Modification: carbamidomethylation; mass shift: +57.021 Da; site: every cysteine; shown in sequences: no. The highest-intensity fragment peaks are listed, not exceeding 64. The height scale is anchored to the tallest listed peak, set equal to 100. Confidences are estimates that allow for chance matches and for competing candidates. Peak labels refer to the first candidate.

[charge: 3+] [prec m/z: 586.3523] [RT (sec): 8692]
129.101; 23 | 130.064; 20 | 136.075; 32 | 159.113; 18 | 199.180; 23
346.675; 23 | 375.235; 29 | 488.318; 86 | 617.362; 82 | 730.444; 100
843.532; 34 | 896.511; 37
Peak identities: 375.235 [y3 +LSR]; 488.318 [y4 +I]; 617.362 [y5 +E]; 730.444 [y6 +I]; 843.532 [y7 +I]; 896.511 [b8-H2O]
Leading candidate: KETLIDLTIIEILSR
Estimated confidence: 90%
Chemical formula: C79H141N19O25
Theoretical neutral mass: 1756.0346 Da
Precursor error: +0.3 ppm
Precursor neutral mass: 1756.035 Da
Order not fixed by the main ion series: K1-T8, L13-R15

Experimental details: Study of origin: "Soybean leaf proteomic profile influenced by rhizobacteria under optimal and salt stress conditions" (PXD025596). Sample: Glycine max. Recorded for this sample: material: leaf; setting: growth chamber, vermiculite; time: 28 days after planting. Proteins were cut into peptides with trypsin. Mass spectrometer used: Q Exactive HF.